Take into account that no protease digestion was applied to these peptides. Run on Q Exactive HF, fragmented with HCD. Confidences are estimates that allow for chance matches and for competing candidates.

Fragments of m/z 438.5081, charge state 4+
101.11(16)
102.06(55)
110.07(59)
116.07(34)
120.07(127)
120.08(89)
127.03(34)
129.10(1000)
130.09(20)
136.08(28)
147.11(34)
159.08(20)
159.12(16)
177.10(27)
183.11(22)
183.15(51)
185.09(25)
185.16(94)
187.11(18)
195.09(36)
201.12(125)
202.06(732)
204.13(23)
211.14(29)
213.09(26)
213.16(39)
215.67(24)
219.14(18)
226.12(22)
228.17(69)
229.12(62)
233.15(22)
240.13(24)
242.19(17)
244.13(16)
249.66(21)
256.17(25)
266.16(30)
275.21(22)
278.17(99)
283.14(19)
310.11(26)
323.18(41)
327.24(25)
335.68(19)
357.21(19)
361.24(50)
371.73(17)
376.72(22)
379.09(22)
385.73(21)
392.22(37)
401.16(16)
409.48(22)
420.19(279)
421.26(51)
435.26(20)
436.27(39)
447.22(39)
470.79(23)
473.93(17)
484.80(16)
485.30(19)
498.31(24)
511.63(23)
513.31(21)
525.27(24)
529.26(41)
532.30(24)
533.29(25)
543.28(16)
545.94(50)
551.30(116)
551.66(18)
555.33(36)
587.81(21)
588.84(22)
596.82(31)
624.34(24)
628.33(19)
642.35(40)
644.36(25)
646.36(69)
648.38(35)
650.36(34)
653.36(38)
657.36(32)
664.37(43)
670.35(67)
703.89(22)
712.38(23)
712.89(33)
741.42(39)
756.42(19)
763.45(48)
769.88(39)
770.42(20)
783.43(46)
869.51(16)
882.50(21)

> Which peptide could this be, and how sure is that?
VKVEGDKLVIDGHKIT (almost certain)

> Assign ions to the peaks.
- y1 +T, 120.07
- y2 +I, 233.15
- y3 +K, 361.24
- y4 +H, 498.31
- y4++, 249.66
- y5 +G, 555.33
- y5++, 278.17
- y6 +D, 670.35
- y6++, 335.68
- y7 +I, 783.43
- y7++, 392.22
- y8 +V, 882.50
- y12++, 648.38
- y13++ +E, 712.89
- b2 +VK, 228.17
- b3 +V, 327.24
- b5 +EG, 513.31
- b6 +D, 628.33
- b7 +K, 756.42
- b8 +L, 869.51
- b8++, 435.26
- b9++ +V, 484.80
- y1-H2O, 102.06
- y13-H2O++, 703.89
- b2-NH3, 211.14
- imm K, 101.11
- imm H, 110.07
- b9++ iso1, 485.30

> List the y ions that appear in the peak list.
y1, y2, y3, y4, y5, y6, y7, y8, y12 and y13.

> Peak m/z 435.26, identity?
Ion: b8++. m/z: 435.26. Corresponds to the first 8 residues (VKVEGDKL), charge 2+.